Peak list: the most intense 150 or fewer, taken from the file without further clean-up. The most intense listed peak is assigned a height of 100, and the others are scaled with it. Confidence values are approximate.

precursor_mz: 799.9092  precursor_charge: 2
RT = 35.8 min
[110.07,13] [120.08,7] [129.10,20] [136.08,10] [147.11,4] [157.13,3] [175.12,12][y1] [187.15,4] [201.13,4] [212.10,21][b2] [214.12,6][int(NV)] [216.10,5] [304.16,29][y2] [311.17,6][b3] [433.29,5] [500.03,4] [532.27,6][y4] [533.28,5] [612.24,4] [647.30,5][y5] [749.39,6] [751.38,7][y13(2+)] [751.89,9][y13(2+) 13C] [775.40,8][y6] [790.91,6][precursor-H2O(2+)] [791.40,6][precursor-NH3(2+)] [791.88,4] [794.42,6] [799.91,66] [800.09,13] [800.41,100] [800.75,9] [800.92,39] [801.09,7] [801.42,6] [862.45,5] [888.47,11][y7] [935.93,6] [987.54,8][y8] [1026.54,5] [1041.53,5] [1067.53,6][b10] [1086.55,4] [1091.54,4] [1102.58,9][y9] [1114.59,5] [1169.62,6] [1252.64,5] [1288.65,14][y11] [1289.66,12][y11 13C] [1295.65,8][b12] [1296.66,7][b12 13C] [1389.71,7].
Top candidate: PNVGEDVLKDLDER (0.99)
Modified residues: none
Molecular formula: C67H111N19O26
Calculated monoisotopic mass: 1597.7948 Da
Precursor error: +5.7 ppm
Intensity explained: 33%
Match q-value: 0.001
Neutral mass: 1597.804 Da
Residues the ladder does not order: G4-E5, L11-D12

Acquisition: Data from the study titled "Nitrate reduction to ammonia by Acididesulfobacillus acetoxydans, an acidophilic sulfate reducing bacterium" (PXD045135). Derived from Acididesulfobacillus acetoxydans. Experimental condition: strain: DSM 29876; material: cells; medium: anoxic basal medium with glycerol and yeast extract; time: mid-exponential phase; treatment: nitrate as electron acceptor (20 mM nitrate). enzyme=trypsin. The fragmentation method was HCD, and the measurements were made on Orbitrap Exploris 480.